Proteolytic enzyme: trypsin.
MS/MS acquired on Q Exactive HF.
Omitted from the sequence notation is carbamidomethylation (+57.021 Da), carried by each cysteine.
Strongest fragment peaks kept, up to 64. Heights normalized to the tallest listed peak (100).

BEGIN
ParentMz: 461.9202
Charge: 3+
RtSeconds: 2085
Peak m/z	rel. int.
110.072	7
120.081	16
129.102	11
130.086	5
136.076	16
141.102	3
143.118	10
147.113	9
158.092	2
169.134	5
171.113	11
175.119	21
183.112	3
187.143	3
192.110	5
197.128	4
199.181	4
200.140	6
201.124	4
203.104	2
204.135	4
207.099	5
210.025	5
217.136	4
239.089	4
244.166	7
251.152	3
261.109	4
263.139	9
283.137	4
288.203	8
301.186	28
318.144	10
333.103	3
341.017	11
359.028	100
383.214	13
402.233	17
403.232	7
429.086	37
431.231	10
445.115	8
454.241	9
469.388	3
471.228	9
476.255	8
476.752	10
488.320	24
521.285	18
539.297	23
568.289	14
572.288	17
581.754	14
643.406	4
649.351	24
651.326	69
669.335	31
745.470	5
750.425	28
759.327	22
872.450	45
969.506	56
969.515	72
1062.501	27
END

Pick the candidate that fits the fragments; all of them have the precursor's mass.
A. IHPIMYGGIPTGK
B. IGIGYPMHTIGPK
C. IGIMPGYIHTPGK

IGIMPGYIHTPGK, labeled C. Counting the matched b and y ions gives 4 for A, 4 for B and 8 for C.

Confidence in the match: 99%
Explained peaks: 969.515 is y9 | 872.450 is y8 | 669.335 is int(PGYIHT) | 301.186 is y3 | 539.297 is y5 | 521.285 is y5-18 | 402.233 is y4 | 136.076 is imm(Y) | 568.289 is int(PGYIH) | 129.102 is y1-18 | 171.113 is b2 | 431.231 is int(PGYI) | 318.144 is int(PGY) | 143.118 is a2 | 476.752 is y9-17^2 | 147.113 is y1 | 476.255 is y9-18^2 | 110.072 is imm(H) | 130.086 is y1-17 | 204.135 is y2